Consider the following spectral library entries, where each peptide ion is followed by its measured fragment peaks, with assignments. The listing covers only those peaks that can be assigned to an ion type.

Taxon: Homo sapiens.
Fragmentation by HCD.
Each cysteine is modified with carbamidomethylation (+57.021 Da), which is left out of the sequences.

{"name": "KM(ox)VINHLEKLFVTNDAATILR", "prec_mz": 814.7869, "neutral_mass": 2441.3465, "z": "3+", "msms": [[120.082, 15, "Imm-F"], [175.121, 7, "y1"], [288.206, 3, "y2"], [360.232, 6, "internal LFV"], [502.341, 6, "y4"], [537.308, 4, "y10^2"], [573.377, 9, "y5"], [644.416, 19, "y6"], [667.383, 5, "y12^2"], [759.445, 10, "y7"], [873.489, 16, "y8"], [974.537, 38, "y9"], [1073.606, 25, "y10"], [1333.763, 100, "y12"]]}
Reliability: fairly confident

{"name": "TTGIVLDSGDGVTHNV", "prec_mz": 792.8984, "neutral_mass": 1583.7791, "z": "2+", "msms": [[110.071, 12, "Imm-H"], [175.106, 16, "a2"], [185.091, 20, "b2-H2O"], [203.102, 28, "b2"], [239.114, 12, "internal TH"], [242.113, 67, "b3-H2O"], [260.123, 59, "b3"], [270.181, 13, "internal GIV"], [272.160, 12, "internal TGI"], [345.212, 63, "a4"], [369.186, 32, "y3"], [373.207, 41, "b4"], [444.280, 15, "a5"], [454.264, 20, "b5-H2O"], [470.235, 26, "y4"], [472.276, 22, "b5"], [626.325, 19, "y6"], [798.376, 20, "y8"], [885.407, 43, "y9"], [1000.429, 87, "y10"], [1095.500, 13, "y11-H2O"], [1096.483, 11, "y11-NH3"], [1113.516, 100, "y11"], [1212.581, 84, "y12"], [1382.691, 16, "y14"]]}
Reliability: confident